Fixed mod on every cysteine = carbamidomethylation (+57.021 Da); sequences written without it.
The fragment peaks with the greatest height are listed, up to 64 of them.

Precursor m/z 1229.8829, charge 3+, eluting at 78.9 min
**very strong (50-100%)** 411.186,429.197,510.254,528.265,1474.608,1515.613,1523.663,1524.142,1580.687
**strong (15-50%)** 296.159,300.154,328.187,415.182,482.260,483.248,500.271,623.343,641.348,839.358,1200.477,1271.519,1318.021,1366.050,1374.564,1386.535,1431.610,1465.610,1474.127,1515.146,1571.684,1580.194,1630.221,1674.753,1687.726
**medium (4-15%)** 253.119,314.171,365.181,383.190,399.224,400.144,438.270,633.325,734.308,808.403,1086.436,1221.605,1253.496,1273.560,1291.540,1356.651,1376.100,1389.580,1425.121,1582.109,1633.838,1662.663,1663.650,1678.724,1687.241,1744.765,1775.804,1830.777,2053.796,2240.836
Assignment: EALDVIVSLLEEHGQGGN[+0.9840]YFEDANSCHSFQSAY
How sure: moderate
Other possibilities: EALDVIVSLLEEHGQ[+0.9840]GGNYFEDANSCHSFQSAY (very low); EALDVIVSLLEEHGQGGNYFEDANSCHSFQSAY picked at isotope +1 (very low)
From protein: Secernin-1 (SCRN1, Q12765) | Protein positions: 125-157 | Species: Homo sapiens | Precursor neutral mass: 3686.627 Da
Peaks accounted for (best match): y2 = 253.119 | b3-18 = 296.159 | internal ALD = 300.154 | b3 = 314.171 | internal LDV = 328.187 | internal ALDV = 399.224 | b4-18 = 411.186 | b4 = 429.197 | a5 = 500.271 | b5-18 = 510.254 | b5 = 528.265 | b6-18 = 623.343 | b6 = 641.348 | y7 = 839.358 | y9 = 1086.436 | y10 = 1200.477 | y22^2 = 1253.496 | y11 = 1271.519 | y23^2 = 1318.021 | y24-17^2 = 1366.050 | y24^2 = 1374.564 | y12 = 1386.535 | b26^2 = 1425.121 | y26-18^2 = 1465.610 | y26^2 = 1474.608 | y27-18^2 = 1515.146 | y27-17^2 = 1515.613 | y27^2 = 1524.142 | y28-18^2 = 1571.684 | y28^2 = 1580.687 | y29^2 = 1630.221 | b15 = 1633.838 | y14 = 1662.663 | b30^2 = 1674.753 | y30-18^2 = 1678.724 | y30^2 = 1687.726 | b32-18^2 = 1744.765

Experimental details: Sample source (organism): Homo sapiens. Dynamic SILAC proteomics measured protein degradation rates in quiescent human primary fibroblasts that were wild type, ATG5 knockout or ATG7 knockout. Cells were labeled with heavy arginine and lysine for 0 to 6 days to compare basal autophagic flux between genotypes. The sample: strain: HCA2-hTert; material: primary fibroblasts; genotype: ATG5 knockout; treatment: heavy SILAC labeling (13C6 Arg, 13C6 Lys); time: 4 days of labeling; medium: SILAC MEM with 15% dialyzed FBS; setting: confluent quiescent culture; fraction: 4. Frag. method: HCD.